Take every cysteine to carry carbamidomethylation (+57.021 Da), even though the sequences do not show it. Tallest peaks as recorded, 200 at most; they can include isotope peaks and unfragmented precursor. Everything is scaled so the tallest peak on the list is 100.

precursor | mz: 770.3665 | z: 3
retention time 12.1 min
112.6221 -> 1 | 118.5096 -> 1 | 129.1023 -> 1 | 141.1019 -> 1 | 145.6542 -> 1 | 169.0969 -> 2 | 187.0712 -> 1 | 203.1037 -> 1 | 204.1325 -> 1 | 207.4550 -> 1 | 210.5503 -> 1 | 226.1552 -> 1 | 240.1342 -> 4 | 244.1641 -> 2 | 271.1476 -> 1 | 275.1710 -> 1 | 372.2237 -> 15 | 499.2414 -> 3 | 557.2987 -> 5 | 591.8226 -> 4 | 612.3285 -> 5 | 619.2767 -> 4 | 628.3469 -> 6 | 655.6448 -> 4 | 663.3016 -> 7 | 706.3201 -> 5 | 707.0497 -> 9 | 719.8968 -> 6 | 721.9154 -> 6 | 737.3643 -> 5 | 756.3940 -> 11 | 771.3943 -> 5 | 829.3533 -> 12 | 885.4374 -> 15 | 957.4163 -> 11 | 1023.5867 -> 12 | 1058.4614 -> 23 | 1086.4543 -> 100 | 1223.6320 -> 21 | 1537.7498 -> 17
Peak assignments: 129.1023 -> y1-18, 141.1019 -> internal-PA-28, 169.0969 -> internal-PA, 187.0712 -> internal-DA, 204.1325 -> y2, 240.1342 -> internal-PAA, 271.1476 -> b3, 275.1710 -> y3, 372.2237 -> y4, 557.2987 -> y6, 612.3285 -> y14^2+, 628.3469 -> y7, 663.3016 -> b17^2+, 756.3940 -> y9, 829.3533 -> b11, 885.4374 -> y10, 957.4163 -> b13, 1058.4614 -> a14, 1086.4543 -> b14, 1223.6320 -> y14
Leading candidate: RGGGGASGGGDAGEPAAVEGAAGQPAGK, strong
Observed mass: 2308.078 Da
Order taken from the database: R1-G3, G4-D11, A12-G13, P15-A17, G20-A21, G23-Q24, G27-K28

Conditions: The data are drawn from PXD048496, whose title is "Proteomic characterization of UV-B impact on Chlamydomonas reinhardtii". The sample is from Chlamydomonas reinhardtii. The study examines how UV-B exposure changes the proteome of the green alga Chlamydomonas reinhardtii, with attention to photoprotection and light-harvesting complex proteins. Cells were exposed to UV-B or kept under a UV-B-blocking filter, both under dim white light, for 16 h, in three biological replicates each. Conditions of this sample: material: cells, membrane-enriched pellet; treatment: control (UV-B blocked); time: 16 h; medium: High Salt Medium. Cleavage enzyme: trypsin. Data acquired on Q Exactive HF.